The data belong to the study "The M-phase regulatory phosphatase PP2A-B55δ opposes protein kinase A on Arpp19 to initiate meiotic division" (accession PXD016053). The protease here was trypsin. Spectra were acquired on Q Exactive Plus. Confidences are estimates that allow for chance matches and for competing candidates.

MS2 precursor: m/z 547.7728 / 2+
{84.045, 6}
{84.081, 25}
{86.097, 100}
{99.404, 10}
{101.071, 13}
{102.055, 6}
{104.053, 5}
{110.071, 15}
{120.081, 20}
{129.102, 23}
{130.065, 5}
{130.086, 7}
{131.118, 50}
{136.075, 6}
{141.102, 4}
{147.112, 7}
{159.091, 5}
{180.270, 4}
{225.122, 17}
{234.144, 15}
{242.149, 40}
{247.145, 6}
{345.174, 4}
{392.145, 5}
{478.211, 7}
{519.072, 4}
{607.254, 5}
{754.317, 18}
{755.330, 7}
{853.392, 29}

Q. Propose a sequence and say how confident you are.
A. {"LQVFEDESK": 0.99}

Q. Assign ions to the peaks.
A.
84.045: imm E-H2O
84.081: imm K-NH3
86.097: imm L/I
101.071: imm Q
102.055: imm E
120.081: imm F
129.102: y1-H2O
130.086: y1-NH3
147.112: y1
225.122: b2-NH3
234.144: y2
242.149: b2
247.145: int VF
345.174: y3-H2O
392.145: int FED
478.211: y4
607.254: y5
754.317: y6
853.392: y7

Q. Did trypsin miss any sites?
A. Zero.

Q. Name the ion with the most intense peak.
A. The signal at m/z 86.097 is annotated imm L/I: the immonium ion of leucine or isoleucine.

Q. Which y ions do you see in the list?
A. y1, y2, y4, y5, y6 and y7.